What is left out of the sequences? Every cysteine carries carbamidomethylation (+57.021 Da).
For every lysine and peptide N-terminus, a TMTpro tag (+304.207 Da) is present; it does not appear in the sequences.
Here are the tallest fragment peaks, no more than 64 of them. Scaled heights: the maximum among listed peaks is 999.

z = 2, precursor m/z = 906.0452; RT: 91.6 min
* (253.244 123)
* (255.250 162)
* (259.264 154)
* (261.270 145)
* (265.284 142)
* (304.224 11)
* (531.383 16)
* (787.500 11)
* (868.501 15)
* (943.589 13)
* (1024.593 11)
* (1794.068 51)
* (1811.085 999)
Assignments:
y6	868.501
y8	1024.593
b2	531.383
b4	787.500
b6	943.589
precursor	1811.085
Ranking: {"LLQQGVGTTGTK": "90%"}
Modifications: only the fixed ones; Theoretical neutral mass: 1810.0809 Da; Precursor mass error: -2.8 ppm; Explained intensity: 57%; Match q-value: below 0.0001

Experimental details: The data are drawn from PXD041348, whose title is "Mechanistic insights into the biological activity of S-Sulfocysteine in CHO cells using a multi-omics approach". Species: Cricetulus griseus. Recorded for this sample: run type: fraction series; strain: CHO-K1 GS; material: cells; extract: tryptic peptides, high pH reversed-phase fraction; fraction: fraction 4. The peptides come from proteins digested with trypsin. Mass spectrometer: timsTOF Pro.